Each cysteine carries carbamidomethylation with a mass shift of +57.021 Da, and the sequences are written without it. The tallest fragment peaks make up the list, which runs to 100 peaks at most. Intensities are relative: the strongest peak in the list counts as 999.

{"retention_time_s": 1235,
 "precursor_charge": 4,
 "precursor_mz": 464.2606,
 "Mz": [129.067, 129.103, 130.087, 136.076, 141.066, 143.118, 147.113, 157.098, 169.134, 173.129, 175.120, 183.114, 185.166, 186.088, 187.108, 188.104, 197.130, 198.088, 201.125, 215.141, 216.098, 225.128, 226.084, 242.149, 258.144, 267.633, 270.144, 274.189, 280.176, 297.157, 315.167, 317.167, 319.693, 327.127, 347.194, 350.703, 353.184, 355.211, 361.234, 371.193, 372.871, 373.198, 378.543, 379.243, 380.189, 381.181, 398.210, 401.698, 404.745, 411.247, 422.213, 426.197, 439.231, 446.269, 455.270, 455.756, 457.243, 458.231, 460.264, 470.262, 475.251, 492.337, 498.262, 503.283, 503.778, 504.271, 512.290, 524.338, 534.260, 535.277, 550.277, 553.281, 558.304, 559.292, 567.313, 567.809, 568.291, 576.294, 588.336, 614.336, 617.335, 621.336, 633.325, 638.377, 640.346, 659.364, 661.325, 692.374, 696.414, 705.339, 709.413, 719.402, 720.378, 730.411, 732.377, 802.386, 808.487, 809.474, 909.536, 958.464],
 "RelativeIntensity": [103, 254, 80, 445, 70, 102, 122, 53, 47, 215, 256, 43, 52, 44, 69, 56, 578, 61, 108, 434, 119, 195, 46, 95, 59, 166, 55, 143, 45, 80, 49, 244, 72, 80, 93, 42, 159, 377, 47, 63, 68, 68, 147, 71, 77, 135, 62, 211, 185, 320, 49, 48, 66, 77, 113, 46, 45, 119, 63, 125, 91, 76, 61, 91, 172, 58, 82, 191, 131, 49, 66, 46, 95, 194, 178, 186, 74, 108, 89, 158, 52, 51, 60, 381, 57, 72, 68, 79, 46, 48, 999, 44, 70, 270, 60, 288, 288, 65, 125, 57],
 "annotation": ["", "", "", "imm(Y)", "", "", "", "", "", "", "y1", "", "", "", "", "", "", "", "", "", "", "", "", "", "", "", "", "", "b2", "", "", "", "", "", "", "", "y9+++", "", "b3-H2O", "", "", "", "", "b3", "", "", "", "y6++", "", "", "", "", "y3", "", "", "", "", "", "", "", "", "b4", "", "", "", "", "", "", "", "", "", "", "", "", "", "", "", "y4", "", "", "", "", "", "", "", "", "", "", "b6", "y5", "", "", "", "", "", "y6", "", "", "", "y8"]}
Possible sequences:
1. K[+14.0157]HVLFGTVGVPEHTYR (prob. 35%)
2. other (prob. 65%)
Observed mass: 1853.013 Da

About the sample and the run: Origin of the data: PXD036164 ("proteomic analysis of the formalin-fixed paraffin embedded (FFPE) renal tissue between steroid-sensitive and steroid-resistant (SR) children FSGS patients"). The sample comes from Homo sapiens. Sample conditions: material: kidney biopsy, formalin-fixed paraffin-embedded; clinical group: focal segmental glomerulosclerosis (children). Proteolysis was carried out with trypsin. Fragmentation: HCD; instrument: Q Exactive HF.